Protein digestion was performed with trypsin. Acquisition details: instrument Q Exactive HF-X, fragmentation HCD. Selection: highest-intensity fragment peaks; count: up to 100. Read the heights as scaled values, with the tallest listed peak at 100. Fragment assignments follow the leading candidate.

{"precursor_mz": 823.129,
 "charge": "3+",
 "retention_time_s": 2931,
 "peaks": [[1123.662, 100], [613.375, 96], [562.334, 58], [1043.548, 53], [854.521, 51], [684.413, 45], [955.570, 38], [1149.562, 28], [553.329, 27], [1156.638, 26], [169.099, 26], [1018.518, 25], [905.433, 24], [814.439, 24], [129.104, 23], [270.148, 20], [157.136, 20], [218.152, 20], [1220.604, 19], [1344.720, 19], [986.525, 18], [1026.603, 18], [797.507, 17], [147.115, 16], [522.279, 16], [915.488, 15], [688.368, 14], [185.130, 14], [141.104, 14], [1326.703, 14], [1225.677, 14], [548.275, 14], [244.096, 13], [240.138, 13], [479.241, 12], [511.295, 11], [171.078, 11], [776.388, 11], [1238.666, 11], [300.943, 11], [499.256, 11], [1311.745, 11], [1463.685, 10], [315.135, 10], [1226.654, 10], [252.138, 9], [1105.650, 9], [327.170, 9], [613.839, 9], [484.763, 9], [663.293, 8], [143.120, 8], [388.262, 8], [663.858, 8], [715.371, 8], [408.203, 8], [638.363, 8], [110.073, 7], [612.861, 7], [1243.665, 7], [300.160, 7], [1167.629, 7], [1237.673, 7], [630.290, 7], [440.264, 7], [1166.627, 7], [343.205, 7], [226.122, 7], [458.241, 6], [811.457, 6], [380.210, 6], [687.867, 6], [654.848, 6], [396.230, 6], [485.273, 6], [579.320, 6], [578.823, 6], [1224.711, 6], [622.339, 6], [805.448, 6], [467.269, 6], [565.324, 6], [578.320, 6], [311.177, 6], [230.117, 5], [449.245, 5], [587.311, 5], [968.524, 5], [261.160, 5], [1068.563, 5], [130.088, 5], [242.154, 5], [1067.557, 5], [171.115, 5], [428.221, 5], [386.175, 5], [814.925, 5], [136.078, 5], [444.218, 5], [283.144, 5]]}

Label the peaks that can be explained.
| m/z | ion |
|---|---|
| 129.104 | y1-H2O+ |
| 130.088 | y1-NH3+ |
| 141.104 | PA-CO internal |
| 143.120 | GI-CO internal |
| 147.115 | y1+ |
| 157.136 | LA-CO internal |
| 169.099 | PA internal |
| 171.115 | GI internal |
| 185.130 | LA internal |
| 218.152 | y2+ |
| 226.122 | PQ internal |
| 230.117 | TAG internal |
| 240.138 | b2-H2O+ |
| 242.154 | AGI internal |
| 244.096 | DQ internal |
| 252.138 | TPA-H2O internal |
| 270.148 | TPA internal |
| 283.144 | PQG internal |
| 327.170 | PATG internal |
| 343.205 | TAGI internal |
| 388.262 | y4+ |
| 396.230 | PQGL internal |
| 444.218 | TDQV internal |
| 449.245 | b8-H2O++ |
| 467.269 | PQGLA internal |
| 484.763 | b9-H2O++ |
| 511.295 | PATGLA internal |
| 522.279 | b10++ |
| 553.329 | y12-H2O++ |
| 562.334 | y12++ |
| 578.823 | b11++ |
| 579.320 | b11++ isotope |
| 587.311 | b5+ |
| 612.861 | y13++ |
| 613.375 | y6+ |
| 622.339 | b12++ |
| 663.858 | b13-H2O++ |
| 684.413 | y7+ |
| 715.371 | b6+ |
| 814.439 | b7+ |
| 854.521 | y9+ |
| 915.488 | b8+ |
| 955.570 | y10+ |
| 968.524 | b9-H2O+ |
| 986.525 | b9+ |
| 1026.603 | y11+ |
| 1043.548 | b10+ |
| 1105.650 | y12-H2O+ |
| 1123.662 | y12+ |
| 1156.638 | b11+ |
| 1224.711 | y13+ |
| 1226.654 | b12-NH3+ |
| 1243.665 | b12+ |
| 1311.745 | y14+ |
| 1326.703 | b13-H2O+ |
| 1344.720 | b13+ |

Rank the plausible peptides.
{"KELTDQVTAGISTPATGLAPQGLAK": "99%"}

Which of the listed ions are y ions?
y1, y2, y4, y6, y7, y9, y10, y11, y12, y13 and y14.

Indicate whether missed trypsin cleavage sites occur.
1 left uncut: after K1.